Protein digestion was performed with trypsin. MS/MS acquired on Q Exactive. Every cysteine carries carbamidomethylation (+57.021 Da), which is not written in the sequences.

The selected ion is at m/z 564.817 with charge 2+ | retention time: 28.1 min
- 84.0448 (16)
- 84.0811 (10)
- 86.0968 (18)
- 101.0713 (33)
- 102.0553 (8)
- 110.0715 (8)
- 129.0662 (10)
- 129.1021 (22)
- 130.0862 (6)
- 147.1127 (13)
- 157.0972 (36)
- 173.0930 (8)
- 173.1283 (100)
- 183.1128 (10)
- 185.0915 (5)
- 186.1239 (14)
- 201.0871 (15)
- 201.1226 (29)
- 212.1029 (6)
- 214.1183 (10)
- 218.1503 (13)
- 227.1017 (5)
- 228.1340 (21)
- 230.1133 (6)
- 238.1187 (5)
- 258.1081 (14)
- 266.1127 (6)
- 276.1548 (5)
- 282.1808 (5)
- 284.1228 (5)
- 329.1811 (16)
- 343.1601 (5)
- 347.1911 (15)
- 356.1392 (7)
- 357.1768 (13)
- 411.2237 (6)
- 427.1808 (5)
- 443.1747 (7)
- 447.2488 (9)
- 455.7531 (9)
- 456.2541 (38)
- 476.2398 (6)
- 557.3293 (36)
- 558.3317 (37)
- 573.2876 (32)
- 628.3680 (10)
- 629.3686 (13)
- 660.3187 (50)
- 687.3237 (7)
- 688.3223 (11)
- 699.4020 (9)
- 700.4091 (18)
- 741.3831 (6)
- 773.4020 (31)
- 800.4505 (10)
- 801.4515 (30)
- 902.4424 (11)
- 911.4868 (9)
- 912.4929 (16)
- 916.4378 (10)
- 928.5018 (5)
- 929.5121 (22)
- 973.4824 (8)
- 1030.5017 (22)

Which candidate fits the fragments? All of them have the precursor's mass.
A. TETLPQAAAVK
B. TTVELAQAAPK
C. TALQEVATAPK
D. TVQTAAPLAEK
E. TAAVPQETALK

The answer is D.

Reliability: almost certain, 99%
Interpreted peaks:
mz,ion
147.11,y1
276.15,y2
347.19,y3
557.33,y5
628.37,y6
699.40,y7
800.45,y8
928.50,y9
201.12,b2
329.18,b3
129.10,y1-H2O
130.09,y1-NH3
911.49,y9-NH3
455.75,y9-H2O++
183.11,b2-H2O
173.13,a2
282.18,internal-APL
411.22,internal-PLAE
84.04,E-H2O immonium
84.08,K-NH3 immonium
86.10,L/I immonium
101.07,Q immonium
102.06,E immonium
Likely also present: VGAEISPEEAK (2+, m/z 565.29): b2 157.10, y2 218.15, b3 228.13, b4 357.18, y5 573.29, y6 660.32, y7 773.40, y8 902.44, y9 973.48, y10 1030.50